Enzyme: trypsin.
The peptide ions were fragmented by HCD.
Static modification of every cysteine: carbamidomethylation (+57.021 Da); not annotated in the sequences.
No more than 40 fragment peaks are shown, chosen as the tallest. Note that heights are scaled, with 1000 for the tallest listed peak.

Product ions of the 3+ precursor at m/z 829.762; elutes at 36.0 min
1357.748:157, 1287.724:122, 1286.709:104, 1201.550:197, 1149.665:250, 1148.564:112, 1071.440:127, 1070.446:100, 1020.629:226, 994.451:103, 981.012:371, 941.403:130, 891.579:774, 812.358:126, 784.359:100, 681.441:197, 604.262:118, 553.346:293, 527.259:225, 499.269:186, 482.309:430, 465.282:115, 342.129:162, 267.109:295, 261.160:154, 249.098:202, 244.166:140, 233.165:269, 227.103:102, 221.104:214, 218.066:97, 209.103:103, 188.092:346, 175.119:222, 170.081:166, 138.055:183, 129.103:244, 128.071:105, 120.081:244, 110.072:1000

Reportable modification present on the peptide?
The answer is no.

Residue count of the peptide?
Number of residues: 21.

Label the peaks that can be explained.
175.12 y1 +R
482.31 y4 +PPL
553.35 y5 +A
681.44 y6 +K
891.58 y8 +PL
1020.63 y9 +E
1149.67 y10 +E
1357.75 y12 +AH
981.01 y17(2+)
261.16 b2 +FL
527.26 b4 +EH
1201.55 b10
465.28 y4-NH3
1148.56 b20-NH3(2+)
233.17 a2
499.27 a4
209.10 AH internal
227.10 PE internal
249.10 EH-H2O internal
267.11 EH internal
342.13 PED internal
604.26 PEDYV internal
110.07 imm. H
120.08 imm. F

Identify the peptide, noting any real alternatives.
FLEHPEDYVAHEEPLKAPPLR
How sure: 0.99

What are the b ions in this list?
b2, b4 and b10.

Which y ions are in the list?
y1, y4, y5, y6, y8, y9, y10, y12 and y17.